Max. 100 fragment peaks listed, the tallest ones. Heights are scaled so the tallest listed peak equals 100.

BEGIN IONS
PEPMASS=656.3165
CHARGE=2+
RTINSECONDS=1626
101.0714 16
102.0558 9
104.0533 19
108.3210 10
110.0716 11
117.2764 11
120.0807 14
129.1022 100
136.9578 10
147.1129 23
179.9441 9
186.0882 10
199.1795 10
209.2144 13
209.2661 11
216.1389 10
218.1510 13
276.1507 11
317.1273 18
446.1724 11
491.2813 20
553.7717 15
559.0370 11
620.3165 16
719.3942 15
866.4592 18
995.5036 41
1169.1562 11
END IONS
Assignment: MGQEFVESKEK 0.99
Mods: none
Explained intensity: 73%
Neutral mass: 1310.618 Da
Residues whose order the peaks leave open: M1-Q3, S8-K9
Fragment annotation:
y1: 147.11
y2: 276.15
y4: 491.28
y5: 620.32
y6: 719.39
y7: 866.46
y8: 995.50
b3: 317.13
b4: 446.17
y1-H2O: 129.10
y9-NH3++: 553.77
internal GQ: 186.09
imm(Q): 101.07
imm(E): 102.06
imm(M): 104.05
imm(F): 120.08

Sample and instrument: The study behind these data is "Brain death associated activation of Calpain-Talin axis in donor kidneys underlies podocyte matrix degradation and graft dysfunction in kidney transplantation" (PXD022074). Species sampled: Homo sapiens. Experimental condition: run type: fraction series; material: kidney cortex biopsy, pooled; fraction: gel slice 11. Enzyme used for proteolysis: trypsin. Analysis was carried out on Q Exactive HF.